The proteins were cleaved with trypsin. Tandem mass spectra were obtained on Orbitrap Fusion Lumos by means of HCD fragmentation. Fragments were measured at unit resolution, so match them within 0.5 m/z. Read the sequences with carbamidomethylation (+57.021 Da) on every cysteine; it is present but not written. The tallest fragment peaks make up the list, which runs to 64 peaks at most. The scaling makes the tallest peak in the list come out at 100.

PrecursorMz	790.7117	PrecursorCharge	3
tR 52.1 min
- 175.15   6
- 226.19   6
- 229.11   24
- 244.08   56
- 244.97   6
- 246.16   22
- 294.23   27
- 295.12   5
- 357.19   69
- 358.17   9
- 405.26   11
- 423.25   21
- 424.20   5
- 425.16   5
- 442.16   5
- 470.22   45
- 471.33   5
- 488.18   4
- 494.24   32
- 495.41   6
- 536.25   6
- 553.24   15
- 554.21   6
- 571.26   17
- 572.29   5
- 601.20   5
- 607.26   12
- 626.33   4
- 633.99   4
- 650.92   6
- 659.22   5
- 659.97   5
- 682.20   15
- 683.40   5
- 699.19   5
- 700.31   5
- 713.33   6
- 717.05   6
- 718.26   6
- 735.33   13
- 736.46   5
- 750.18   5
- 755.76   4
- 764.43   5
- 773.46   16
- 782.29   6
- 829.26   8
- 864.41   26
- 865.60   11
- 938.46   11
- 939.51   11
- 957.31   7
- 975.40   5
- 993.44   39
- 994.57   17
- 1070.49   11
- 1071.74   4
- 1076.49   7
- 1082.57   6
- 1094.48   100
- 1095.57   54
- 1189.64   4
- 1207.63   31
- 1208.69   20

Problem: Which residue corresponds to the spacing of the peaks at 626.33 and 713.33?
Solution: Observed 87.00, residue mass 87.03, matched to serine (S).

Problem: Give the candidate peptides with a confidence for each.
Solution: M[+15.9949]AGIFDVNTCYGSPQSPQLIR
Confidence in the match: 98%

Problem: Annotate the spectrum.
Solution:
175.15 → y1
626.33 → y5
713.33 → y6
357.19 → y6²⁺
938.46 → y8
470.22 → y8²⁺
1082.57 → y10
1076.49 → y19²⁺
536.25 → b5
750.18 → b7
864.41 → b8
717.05 → b13²⁺
829.26 → b15²⁺
865.60 → b8 M+1

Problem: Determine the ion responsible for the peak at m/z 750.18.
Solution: m/z 750.18 is b7: the first 7 residues (MAGIFDV), charge 1+.

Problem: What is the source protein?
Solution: Nucleoporin NDC1 (NDC1, Q9BTX1, Homo sapiens), residues 459 to 479.

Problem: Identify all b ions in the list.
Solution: b5, b7, b8, b13 and b15.